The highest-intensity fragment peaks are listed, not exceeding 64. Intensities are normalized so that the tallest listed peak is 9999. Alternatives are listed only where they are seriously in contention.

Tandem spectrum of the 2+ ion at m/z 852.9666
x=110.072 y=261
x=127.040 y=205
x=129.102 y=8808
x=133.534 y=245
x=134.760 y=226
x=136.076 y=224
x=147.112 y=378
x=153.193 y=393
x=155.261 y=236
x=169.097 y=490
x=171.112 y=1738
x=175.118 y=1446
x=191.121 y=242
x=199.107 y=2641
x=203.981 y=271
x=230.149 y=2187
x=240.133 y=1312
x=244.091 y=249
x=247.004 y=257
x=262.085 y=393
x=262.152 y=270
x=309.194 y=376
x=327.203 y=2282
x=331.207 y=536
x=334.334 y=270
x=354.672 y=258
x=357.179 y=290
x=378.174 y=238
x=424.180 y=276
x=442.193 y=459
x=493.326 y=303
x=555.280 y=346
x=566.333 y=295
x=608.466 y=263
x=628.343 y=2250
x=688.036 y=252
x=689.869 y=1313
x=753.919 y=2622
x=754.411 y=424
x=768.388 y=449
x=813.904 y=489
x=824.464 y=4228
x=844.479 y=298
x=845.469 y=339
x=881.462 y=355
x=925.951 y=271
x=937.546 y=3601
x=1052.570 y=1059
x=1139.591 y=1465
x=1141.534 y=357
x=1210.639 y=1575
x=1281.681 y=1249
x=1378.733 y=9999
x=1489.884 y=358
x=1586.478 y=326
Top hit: PTKPAASDLPVPAEGVR
Posterior probability: 0.99
Elemental formula: C75H125N21O24
Monoisotopic mass: 1703.9206 Da
Source protein: Caldesmon (CALD1, Q05682)
Position in protein: 694-710
Neutral mass: 1703.919 Da
Order taken from the database: P1-T2, P10-V11, P12-E14, G15-V16
Assigned peaks:
x=110.072 y=261 = none
x=127.040 y=205 = none
x=129.102 y=8808 = none
x=133.534 y=245 = none
x=134.760 y=226 = none
x=136.076 y=224 = none
x=147.112 y=378 = none
x=153.193 y=393 = none
x=155.261 y=236 = none
x=169.097 y=490 = internal-PA
x=171.112 y=1738 = a2
x=175.118 y=1446 = y1
x=191.121 y=242 = none
x=199.107 y=2641 = b2
x=203.981 y=271 = none
x=230.149 y=2187 = internal-TK
x=240.133 y=1312 = internal-PAA
x=244.091 y=249 = none
x=247.004 y=257 = none
x=262.085 y=393 = none
x=262.152 y=270 = none
x=309.194 y=376 = b3-H2O
x=327.203 y=2282 = b3
x=331.207 y=536 = y3
x=334.334 y=270 = none
x=354.672 y=258 = none
x=357.179 y=290 = internal-AEGV
x=378.174 y=238 = none
x=424.180 y=276 = none
x=442.193 y=459 = internal-PAASD
x=493.326 y=303 = none
x=555.280 y=346 = internal-PAASDL
x=566.333 y=295 = b6
x=608.466 y=263 = none
x=628.343 y=2250 = y6
x=688.036 y=252 = none
x=689.869 y=1313 = y14++
x=753.919 y=2622 = y15++
x=754.411 y=424 = none
x=768.388 y=449 = b8
x=813.904 y=489 = none
x=824.464 y=4228 = y8
x=844.479 y=298 = none
x=845.469 y=339 = none
x=881.462 y=355 = b9
x=925.951 y=271 = none
x=937.546 y=3601 = y9
x=1052.570 y=1059 = y10
x=1139.591 y=1465 = y11
x=1141.534 y=357 = none
x=1210.639 y=1575 = y12
x=1281.681 y=1249 = y13
x=1378.733 y=9999 = y14
x=1489.884 y=358 = none
x=1586.478 y=326 = none

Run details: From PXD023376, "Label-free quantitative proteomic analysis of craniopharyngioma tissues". organism=Homo sapiens. Recorded for this sample: material: tumor tissue; clinical group: adamantinomatous craniopharyngioma. Proteolytic enzyme: trypsin. Recorded with HCD fragmentation (instrument: Q Exactive Plus).